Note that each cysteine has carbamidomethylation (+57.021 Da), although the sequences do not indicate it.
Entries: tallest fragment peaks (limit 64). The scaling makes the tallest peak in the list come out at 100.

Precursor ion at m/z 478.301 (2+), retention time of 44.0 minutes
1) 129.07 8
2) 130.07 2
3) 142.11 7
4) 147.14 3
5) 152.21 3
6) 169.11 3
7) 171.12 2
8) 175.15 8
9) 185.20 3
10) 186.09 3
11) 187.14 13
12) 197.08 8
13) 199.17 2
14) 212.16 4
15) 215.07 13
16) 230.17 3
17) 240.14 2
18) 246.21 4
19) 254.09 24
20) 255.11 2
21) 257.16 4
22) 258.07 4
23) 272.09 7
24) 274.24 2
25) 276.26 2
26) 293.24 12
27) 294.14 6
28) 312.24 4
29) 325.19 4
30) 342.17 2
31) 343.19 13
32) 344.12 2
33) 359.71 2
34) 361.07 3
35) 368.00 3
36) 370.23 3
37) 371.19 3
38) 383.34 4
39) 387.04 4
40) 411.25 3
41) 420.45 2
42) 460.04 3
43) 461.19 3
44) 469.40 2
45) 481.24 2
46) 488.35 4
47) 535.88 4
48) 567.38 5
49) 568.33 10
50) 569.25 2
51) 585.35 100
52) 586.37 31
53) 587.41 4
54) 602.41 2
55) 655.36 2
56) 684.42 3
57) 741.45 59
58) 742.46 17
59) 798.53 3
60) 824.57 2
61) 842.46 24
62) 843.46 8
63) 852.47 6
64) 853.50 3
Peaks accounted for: 175.15 y1; 274.24 y2; 488.35 y4; 585.35 y5; 293.24 y5^2; 684.42 y6; 741.45 y7; 842.46 y8; 215.07 b2; 272.09 b3; 371.19 b4; 257.16 y2-17; 370.23 y3-17; 567.38 y5-18; 568.33 y5-17; 824.57 y8-18; 197.08 b2-18; 254.09 b3-18; 187.14 a2; 343.19 a4 or y6^2; 586.37 y5 isotope; 742.46 y7 isotope; 843.46 y8 isotope
Likeliest peptide: LTGVPTLVR
How sure: 99%
Molecular formula: C43H78N12O12
Calculated mass: 954.5862 Da
Matched intensity: 74%
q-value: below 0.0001

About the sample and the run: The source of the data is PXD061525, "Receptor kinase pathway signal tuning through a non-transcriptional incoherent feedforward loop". The material is from Arabidopsis thaliana. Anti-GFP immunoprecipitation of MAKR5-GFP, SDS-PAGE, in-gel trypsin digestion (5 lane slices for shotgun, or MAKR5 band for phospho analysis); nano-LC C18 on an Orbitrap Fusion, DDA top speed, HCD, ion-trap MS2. Sample conditions: treatment: CLE45 peptide; material: roots; dose: 20 nM; time: 3 h treatment; extract: anti-GFP immunoprecipitate, gel lane 15-250 kDa. Digestion was done with trypsin. What were the spectra measured on? Orbitrap Fusion. Expect fragment mass errors of up to 0.5 m/z.